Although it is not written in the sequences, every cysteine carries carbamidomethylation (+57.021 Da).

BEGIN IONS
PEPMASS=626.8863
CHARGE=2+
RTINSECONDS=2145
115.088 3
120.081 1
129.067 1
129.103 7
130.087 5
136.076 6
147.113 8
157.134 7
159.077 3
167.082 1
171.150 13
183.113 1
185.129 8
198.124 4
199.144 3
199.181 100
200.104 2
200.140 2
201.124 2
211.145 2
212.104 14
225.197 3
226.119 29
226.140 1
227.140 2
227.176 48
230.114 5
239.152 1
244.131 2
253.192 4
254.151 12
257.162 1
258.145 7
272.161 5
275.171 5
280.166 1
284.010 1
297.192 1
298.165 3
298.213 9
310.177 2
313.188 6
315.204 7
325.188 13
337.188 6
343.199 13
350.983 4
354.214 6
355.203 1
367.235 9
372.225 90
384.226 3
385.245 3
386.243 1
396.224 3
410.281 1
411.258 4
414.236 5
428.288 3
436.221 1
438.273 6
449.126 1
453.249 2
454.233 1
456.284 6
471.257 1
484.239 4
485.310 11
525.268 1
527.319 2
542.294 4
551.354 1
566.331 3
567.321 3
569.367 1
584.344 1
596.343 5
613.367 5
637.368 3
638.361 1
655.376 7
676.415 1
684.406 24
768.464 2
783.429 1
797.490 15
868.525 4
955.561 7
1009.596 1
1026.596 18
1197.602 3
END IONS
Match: IIASALAQIPQK (70%); alternatively LIASALAQIPQK (25%)
I/L variants: identical fragment masses.
Measured neutral mass: 1251.758 Da
Fragment annotation (top candidate): 199.181 (a2), 372.225 (y3), 227.176 (b2), 226.119 (internal PQ), 684.406 (y6), 1026.596 (y10), 797.490 (y7), 212.104 (internal ASA-18), 343.199 (internal IASA), 254.151 (internal IAS-18), 485.310 (y4), 298.213 (b3), 367.235 (b4-18), 147.113 (y1), 185.129 (internal IA), 129.103 (y1-18), 955.561 (y9), 258.145 (y2-17), 157.134 (internal IA-28), 438.273 (b5-18), 313.188 (internal LAQ), 354.214 (y3-18), 456.284 (b5), 272.161 (internal IAS), 613.367 (y5), 596.343 (y5-17), 230.114 (internal ASA), 130.087 (y1-17), 275.171 (y2), 868.525 (y8), 198.124 (internal PQ-28), 159.077 (internal AS), 385.245 (b4), 428.288 (a5), 384.226 (internal ALAQ), 200.104 (internal AQ), 211.145 (internal IP), 768.464 (b8), 257.162 (y2-18), 355.203 (y3-17), 551.354 (b6-18), 569.367 (b6)

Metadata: The sample originates from Homo sapiens. Fragment ions were generated by HCD.